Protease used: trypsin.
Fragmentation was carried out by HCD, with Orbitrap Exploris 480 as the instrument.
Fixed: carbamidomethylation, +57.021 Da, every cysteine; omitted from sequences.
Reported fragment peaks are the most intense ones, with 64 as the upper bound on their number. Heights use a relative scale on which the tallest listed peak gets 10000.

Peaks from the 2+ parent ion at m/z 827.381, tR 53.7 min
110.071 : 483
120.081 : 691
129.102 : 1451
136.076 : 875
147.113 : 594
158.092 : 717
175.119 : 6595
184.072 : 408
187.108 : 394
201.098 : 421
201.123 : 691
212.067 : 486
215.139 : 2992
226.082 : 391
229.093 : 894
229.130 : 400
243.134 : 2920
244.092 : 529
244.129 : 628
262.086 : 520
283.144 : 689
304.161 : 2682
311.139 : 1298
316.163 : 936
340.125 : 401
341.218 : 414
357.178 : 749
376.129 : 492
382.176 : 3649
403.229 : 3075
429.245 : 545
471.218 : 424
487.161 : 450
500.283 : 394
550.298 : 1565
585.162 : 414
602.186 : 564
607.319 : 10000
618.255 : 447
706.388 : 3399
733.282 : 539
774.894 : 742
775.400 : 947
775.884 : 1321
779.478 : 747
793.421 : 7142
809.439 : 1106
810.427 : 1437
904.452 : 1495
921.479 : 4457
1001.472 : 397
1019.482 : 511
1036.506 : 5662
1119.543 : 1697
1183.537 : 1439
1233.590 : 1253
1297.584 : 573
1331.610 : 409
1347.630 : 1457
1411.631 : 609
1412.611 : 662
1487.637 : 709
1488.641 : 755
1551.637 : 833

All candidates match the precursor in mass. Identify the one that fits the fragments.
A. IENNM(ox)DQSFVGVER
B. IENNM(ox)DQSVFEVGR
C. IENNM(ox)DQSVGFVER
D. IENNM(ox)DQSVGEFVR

C, namely IENNM(ox)DQSVGFVER. The b and y ions that match come to 15 for A, 14 for B, 17 for C and 15 for D.

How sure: near certain, 99%
Matched peaks: 607.319 = y5, 793.421 = y7, 175.119 = y1, 1036.506 = y9, 921.479 = y8, 706.388 = y6, 403.229 = y3, 215.139 = a2, 243.134 = b2, 304.161 = y2, 1119.543 = y10-CH4SO, 550.298 = y4, 904.452 = y8-NH3, 1347.630 = y12-CH4SO, 1183.537 = y10, 1233.590 = y11-CH4SO, 229.093 = int. NN, 357.178 = b3, 158.092 = y1-NH3, 120.081 = imm. F, 244.129 = int. SVG, 1411.631 = y12, 1297.584 = y11, 733.282 = b6, 244.092 = int. EN, 262.086 = int. NM(ox), 1019.482 = y9-NH3, 376.129 = int. NNM(ox), 618.255 = b5, 471.218 = b4, 201.098 = int. NN-CO, 187.108 = int. SV, 226.082 = int. EN-H2O